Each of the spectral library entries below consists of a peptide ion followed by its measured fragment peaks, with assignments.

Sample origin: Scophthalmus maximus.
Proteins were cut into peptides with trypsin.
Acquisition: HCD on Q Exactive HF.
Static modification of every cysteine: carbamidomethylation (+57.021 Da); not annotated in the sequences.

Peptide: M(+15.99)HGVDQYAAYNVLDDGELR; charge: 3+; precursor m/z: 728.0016
1266.541 0.089 b11+
1265.628 0.078 y11+ isotope
1264.619 0.077 y11+
1202.553 0.044
1193.582 0.098 y10+
1177.546 0.043
1152.485 0.072 b10+
1041.471 0.039
1030.516 0.242 y9+
1014.516 0.030
1013.489 0.058 y9-NH3+
989.414 0.452 b9+
925.415 0.068 b9-CH4SO+
918.375 0.233 b8+
917.486 0.123
916.471 0.231 y8+
854.381 0.039 b8-CH4SO+
847.339 0.173 b7+
827.378 0.040
817.405 0.883 y7+
799.406 0.037 y7-H2O+
791.409 0.030
775.371 0.035
722.998 0.045
722.340 0.049
704.319 0.521 y6+
684.278 0.221 b6+
683.299 0.132 b12++
660.795 0.033
633.773 0.061 b11++
624.782 0.030
589.292 0.229 y5+
577.240 0.032
576.746 0.096 b10++
556.215 0.053 b5+
495.210 0.116 b9++
481.215 0.050
474.267 0.190 y4+
459.694 0.174 b8++
451.177 0.035 b8-NH3++
445.695 0.031
441.194 0.039 b4+
424.673 0.038
424.176 0.097 b7++
415.662 0.040 b7-NH3++
410.176 0.064
377.183 0.039 int(YNV)
349.151 0.056 int(AYN)
342.645 0.047 b6++
288.203 0.091 y2+
285.102 0.059 b2+
278.115 0.140 int(YN)
235.108 0.056 int(YA)
225.971 0.049
214.120 0.034 int(NV)
207.114 0.067 int(YA-CO)
186.124 0.061 int(NV-CO)
175.120 0.102 y1+
147.113 0.060
136.076 1.000 Imm-Y
133.042 0.035
129.103 0.047
120.081 0.071
110.072 0.030 Imm-H
Conf.: very strong, 99%

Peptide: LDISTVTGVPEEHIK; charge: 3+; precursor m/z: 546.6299
1009.532 0.236 y9+
908.484 0.213 y8+
892.474 0.062
876.495 0.074
864.427 0.103
862.498 0.060
850.441 0.201
843.464 0.104
842.465 0.097
800.412 0.050
780.414 0.050
779.398 0.122
769.413 0.055 b8-H2O+
760.420 0.056
752.395 1.000 y6+
751.398 0.055
731.401 0.061
729.378 0.087
686.368 0.068
655.344 0.060 y5+
650.358 0.088
647.341 0.120
606.289 0.116 int(PEEHI)
573.290 0.074
537.283 0.100
526.299 0.077 y4+
493.203 0.124 int(PEEH)
399.192 0.088
397.259 0.057 y3+
385.208 0.052
376.701 0.433 y6++
373.187 0.061
356.696 0.061
288.204 0.074
272.171 0.051
260.197 0.068 y2+
251.151 0.062 int(HI)
243.135 0.075
229.118 0.315 b2+
228.135 0.066
226.118 0.075
217.083 0.080
215.140 0.124
204.135 0.062
201.123 0.475 a2+
201.087 0.080
200.139 0.173
199.181 0.050
189.088 0.071 int(ST)
187.144 0.083
183.113 0.097
175.119 0.095
173.128 0.124
173.092 0.052
159.092 0.207
159.077 0.055 int(TG)
150.058 0.124
147.113 0.174 y1+
143.118 0.109
136.076 0.195
130.087 0.093 y1-NH3+
129.102 0.221 y1-H2O+
120.081 0.337
110.071 0.157 Imm-H
Conf.: very strong, 99%

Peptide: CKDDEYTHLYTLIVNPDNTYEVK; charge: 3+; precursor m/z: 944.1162
1668.847 0.109 y14+
1653.755 0.074
1652.777 0.069 b13+
1540.684 0.097 b12+ isotope
1539.687 0.071 b12+
1506.801 0.093
1505.779 0.143 y13+
1404.734 0.129 y12+
1293.639 0.075
1291.650 0.326 y11+
1271.598 0.073 y21++
1189.538 0.068
1178.571 0.733 y10+
1162.496 0.100 b9+
1161.562 0.061
1079.500 0.782 y9+
1062.492 0.084
1049.405 0.095 b8+
965.457 1.000 y8+
938.447 0.121 precursor-NH3+++
938.117 0.064 precursor-H2O+++
933.443 0.222 b15++
926.427 0.090
925.443 0.066
912.348 0.095 b7+
876.425 0.248 b14++
868.410 0.116 y7+
867.417 0.068 b14-H2O++
826.887 0.573 b13++
820.369 0.090
819.364 0.063
817.874 0.101 b13-H2O++
813.397 0.116
812.890 0.101
770.344 0.810 b12++
761.339 0.666 b12-H2O++
756.342 0.223
753.376 0.179 y6+
747.341 0.112
745.346 0.074
720.292 0.096
713.799 0.522 b11++
704.796 0.571 b11-H2O++
691.798 0.063
663.277 0.288 b10++
649.282 0.107
639.336 0.065 y5+
581.745 0.318 b9++
567.751 0.096
525.203 0.313 b8++
516.199 0.093 b8-H2O++
511.206 0.094
483.739 0.066
483.229 0.183 y8++
289.135 0.082 b2+
272.106 0.064 b2-NH3+
253.130 0.072
246.181 0.107 y2+
147.113 0.171 y1+
136.075 0.192 Imm-Y
133.043 0.084 a1+
129.102 0.277 y1-H2O+
120.081 0.089
110.071 0.263 Imm-H
Conf.: very strong, 99%